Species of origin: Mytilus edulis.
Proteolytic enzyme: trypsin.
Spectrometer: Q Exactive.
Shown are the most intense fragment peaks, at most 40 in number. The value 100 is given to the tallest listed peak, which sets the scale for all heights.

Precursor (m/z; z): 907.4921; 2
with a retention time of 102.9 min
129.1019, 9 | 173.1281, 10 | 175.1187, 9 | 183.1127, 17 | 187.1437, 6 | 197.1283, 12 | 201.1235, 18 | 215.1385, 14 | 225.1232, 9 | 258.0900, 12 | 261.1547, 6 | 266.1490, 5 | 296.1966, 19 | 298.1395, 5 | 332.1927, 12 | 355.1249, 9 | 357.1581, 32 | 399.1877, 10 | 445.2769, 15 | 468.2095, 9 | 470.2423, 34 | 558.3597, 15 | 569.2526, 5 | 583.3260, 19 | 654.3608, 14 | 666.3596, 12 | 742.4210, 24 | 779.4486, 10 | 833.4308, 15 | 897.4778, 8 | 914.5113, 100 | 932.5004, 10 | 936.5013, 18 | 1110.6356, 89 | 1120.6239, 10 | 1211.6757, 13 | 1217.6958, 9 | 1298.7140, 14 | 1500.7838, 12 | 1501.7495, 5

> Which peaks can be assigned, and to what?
{"y2+": 261.1547, "y3+": 332.1927, "y4+": 445.2769, "y5+": 558.3597, "y8+": 914.5113, "y10+": 1110.6356, "y11+": 1211.6757, "y12+": 1298.7140, "y14+": 1500.7838, "b2+": 201.1235, "y1-H2O+": 129.1019, "y8-NH3+": 897.4778, "b2-H2O+": 183.1127, "b3-H2O+": 296.1966, "a2+": 173.1281, "internal-TL-CO": 187.1437, "internal-PV": 197.1283, "internal-TL": 215.1385, "internal-PC(+57.02)": 258.0900, "internal-VPC(+57.02)": 357.1581, "internal-PC(+57.02)VL": 470.2423, "internal-PC(+57.02)VLL": 583.3260, "internal-PC(+57.02)VLLA": 654.3608, "internal-PVPC(+57.02)VL": 666.3596}

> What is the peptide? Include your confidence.
1. VTLSDSTPVPC(+57.02)VLLANK (99%)

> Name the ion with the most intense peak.
Peak at m/z 914.5113, assigned y8+: the last 8 residues (PCVLLANK), charge 1+.

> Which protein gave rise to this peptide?
Ras-related protein Rab (MEDL_65765, A0A8S3VDL1), residues 114 to 130 (shared; other genes: 1).

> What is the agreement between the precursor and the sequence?
Calc. m/z 907.4900, error +2.3 ppm.

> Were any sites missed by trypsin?
Zero.